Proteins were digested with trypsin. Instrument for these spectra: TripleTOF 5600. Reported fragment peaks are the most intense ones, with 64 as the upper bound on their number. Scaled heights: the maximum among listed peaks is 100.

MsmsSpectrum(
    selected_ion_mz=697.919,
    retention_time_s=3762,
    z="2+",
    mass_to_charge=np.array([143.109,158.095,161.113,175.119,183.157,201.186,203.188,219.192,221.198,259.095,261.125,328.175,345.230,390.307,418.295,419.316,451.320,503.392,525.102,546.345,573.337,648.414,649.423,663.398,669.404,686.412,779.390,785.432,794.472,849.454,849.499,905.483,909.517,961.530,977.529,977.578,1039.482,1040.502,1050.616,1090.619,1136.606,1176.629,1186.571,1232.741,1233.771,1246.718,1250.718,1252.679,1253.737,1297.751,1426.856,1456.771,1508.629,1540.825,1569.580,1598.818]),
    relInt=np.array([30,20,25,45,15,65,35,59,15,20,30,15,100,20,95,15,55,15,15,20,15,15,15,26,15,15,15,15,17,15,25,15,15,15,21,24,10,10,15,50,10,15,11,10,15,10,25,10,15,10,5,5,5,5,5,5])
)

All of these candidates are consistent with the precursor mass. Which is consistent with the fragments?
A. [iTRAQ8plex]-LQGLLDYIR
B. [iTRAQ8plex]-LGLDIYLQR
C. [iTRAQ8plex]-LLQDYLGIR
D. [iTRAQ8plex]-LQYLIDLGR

D = [iTRAQ8plex]-LQYLIDLGR. Count the b and y ions that match: 5 for A, 3 for B, 5 for C and 9 for D.

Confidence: very strong
Peak annotations: {"175.119": "y1 +R", "345.230": "y3 +LG", "573.337": "y5 +ID", "686.412": "y6 +L", "849.499": "y7 +Y", "977.529": "y8 +Q", "418.295": "b1 +[iTRAQ8plex]-L", "546.345": "b2 +Q", "1050.616": "b6", "158.095": "y1-NH3", "669.404": "y6-NH3", "390.307": "a1"}